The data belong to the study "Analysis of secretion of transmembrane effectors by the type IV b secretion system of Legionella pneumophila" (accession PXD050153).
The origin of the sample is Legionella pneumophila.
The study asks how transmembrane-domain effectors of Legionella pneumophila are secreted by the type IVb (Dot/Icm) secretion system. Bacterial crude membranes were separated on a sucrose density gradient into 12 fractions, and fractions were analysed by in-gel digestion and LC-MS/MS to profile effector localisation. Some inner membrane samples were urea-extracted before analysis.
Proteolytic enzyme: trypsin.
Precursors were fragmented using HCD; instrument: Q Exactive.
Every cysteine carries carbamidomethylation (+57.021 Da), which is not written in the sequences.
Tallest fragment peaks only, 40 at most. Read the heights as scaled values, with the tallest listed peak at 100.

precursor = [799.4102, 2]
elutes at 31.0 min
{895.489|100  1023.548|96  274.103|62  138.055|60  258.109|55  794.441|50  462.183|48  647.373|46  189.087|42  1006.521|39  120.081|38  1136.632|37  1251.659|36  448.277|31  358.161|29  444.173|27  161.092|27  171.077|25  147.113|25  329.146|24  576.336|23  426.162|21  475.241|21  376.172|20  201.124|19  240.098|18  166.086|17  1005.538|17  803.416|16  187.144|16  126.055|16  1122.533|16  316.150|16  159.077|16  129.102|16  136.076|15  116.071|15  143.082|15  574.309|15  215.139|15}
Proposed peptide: STSADIQTFAQSTIK
Chance of being right: 99%
Mods: none | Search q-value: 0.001 | Neutral mass: 1596.806 Da | Order not shown by the fragments: S1-T2, S3-A4, S12-I14
Peak annotations: 120.08 is imm F, 129.10 is y1-H2O, 147.11 is y1, 159.08 is internal-SA, 161.09 is a2, 171.08 is b2-H2O, 187.14 is internal-TI-CO, 189.09 is b2, 215.14 is internal-TI, 258.11 is b3-H2O, 274.10 is internal-SAD, 329.15 is b4-H2O, 444.17 is b5-H2O, 448.28 is y4, 462.18 is b5, 576.34 is y5, 647.37 is y6, 794.44 is y7, 895.49 is y8, 1005.54 is y9-H2O, 1006.52 is y9-NH3, 1023.55 is y9, 1136.63 is y10, 1251.66 is y11